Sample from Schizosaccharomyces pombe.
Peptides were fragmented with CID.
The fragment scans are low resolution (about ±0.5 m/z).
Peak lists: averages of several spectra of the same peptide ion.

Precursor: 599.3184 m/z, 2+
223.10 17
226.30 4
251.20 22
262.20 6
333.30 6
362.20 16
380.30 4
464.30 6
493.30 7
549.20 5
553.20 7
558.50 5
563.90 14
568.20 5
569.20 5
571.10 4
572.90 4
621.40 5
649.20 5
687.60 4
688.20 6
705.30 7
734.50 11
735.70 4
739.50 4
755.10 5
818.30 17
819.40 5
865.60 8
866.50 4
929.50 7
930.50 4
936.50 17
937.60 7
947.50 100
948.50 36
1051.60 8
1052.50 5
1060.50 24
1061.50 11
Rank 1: HIEIQLMADK - 0.99
PTMs: none
Formula: C52H88N14O16S
Theoretical neutral mass: 1196.6223 Da
Cleavages seen: 9 of 9
Organism: Schizosaccharomyces pombe
Order not fixed by the main ion series: none
Labelled peaks:
223.10,a_2
251.20,b_2
262.20,y_2
333.30,y_3
362.20,b_3-18
380.30,b_3
464.30,y_4
493.30,b_4
621.40,b_5
734.50,b_6
818.30,y_7
819.40,y_7+i
865.60,b_7
866.50,b_7+i
929.50,y_8-18
936.50,b_8
937.60,b_8+i
947.50,y_8
948.50,y_8+i
1051.60,b_9
1052.50,b_9+i
1060.50,y_9
1061.50,y_9+i